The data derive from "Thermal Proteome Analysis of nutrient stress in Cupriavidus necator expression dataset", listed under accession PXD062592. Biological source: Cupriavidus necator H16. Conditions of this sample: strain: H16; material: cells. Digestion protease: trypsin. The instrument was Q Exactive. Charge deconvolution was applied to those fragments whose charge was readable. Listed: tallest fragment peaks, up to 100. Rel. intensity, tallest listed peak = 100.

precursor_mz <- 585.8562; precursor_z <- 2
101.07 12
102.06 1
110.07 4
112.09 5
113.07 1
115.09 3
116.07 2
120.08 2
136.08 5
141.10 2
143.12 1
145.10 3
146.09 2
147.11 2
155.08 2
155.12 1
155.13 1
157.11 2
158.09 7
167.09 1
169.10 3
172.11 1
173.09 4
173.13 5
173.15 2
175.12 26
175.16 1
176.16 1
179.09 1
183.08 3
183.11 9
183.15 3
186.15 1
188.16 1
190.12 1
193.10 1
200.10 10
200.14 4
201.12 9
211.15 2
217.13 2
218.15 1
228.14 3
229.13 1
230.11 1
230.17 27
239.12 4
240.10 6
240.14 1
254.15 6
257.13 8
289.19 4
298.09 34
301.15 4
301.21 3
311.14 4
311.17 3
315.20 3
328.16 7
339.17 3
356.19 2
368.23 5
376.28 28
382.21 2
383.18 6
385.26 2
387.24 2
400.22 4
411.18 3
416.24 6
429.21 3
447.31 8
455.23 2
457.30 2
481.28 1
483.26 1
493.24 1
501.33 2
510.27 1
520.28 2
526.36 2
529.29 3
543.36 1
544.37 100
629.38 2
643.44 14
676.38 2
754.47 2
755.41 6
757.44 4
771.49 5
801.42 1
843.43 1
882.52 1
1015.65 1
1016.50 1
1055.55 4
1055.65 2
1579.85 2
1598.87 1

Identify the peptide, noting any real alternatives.
VTAQQVPAK(tmt) (very strong, 99%)

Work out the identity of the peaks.
immonium Q (101.07); a2 (173.13); b2-H2O (183.11); b2 (201.12); tag ion (230.17); b3-H2O (254.15); internal TAQ (301.15); internal AQQ (328.16); internal QQV (356.19); y1 (376.28); b4-H2O (382.21); b4 (400.22); internal TAQQ (429.21); y2 (447.31); b5-H2O (510.27); y3-H2O (526.36); y3 (544.37); y4 (643.44); y5-NH3 (754.47); y5 (771.49); y6-NH3 (882.52)

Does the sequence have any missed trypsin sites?
Count: 0.

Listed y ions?
y1, y2, y3, y4 and y5.

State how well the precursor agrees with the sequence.
The m/z should be 585.8558 in theory, so the error is +0.6 ppm.

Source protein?
DNA-binding protein (H16_B1248, Q0K1T6), residues 106 to 114.